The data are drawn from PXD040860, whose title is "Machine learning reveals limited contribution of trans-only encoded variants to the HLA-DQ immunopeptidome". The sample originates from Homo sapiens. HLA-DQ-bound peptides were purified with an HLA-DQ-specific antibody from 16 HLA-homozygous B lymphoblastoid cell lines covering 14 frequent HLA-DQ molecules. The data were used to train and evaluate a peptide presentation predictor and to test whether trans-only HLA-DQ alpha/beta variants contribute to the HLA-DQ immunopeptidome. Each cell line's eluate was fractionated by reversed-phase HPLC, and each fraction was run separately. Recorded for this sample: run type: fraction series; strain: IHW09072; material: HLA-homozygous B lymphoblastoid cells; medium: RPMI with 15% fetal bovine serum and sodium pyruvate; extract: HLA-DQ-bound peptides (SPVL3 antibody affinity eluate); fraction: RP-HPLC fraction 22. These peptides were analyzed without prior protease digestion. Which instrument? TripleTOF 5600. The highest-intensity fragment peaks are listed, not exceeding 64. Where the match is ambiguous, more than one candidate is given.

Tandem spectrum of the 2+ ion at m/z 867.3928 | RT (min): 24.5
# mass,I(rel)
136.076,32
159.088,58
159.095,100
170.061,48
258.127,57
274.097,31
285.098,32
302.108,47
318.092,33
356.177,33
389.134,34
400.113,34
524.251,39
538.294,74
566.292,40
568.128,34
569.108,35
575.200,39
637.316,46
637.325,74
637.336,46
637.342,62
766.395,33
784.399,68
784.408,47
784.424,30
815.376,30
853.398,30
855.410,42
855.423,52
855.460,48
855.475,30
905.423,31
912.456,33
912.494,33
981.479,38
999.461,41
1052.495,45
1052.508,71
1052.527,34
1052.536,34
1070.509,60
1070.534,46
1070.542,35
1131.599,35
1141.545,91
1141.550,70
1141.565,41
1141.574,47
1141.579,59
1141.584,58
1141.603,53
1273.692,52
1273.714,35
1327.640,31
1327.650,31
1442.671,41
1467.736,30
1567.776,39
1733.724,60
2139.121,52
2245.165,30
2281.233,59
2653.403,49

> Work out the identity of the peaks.
- internal-DDS, 318.092
- y4-H2O, 389.134
- a5, 538.294
- b5, 566.292
- y5-H2O, 575.200
- b6, 637.325
- b7-H2O, 766.395
- b7, 784.399
- b8, 855.423
- b9, 912.456
- b10-H2O, 981.479
- b11-H2O, 1052.508
- b11, 1070.534
- b12, 1141.565
- b13, 1327.640
- b14, 1442.671

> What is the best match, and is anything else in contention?
1. LSDLHAFAGSAAWDDSA 99%

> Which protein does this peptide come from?
Protein tyrosine phosphatase receptor type C-associated protein (PTPRCAP, Q14761), residues 177 to 193.

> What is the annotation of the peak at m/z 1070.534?
m/z 1070.534 = b11; the first 11 residues (LSDLHAFAGSA), charge 1+.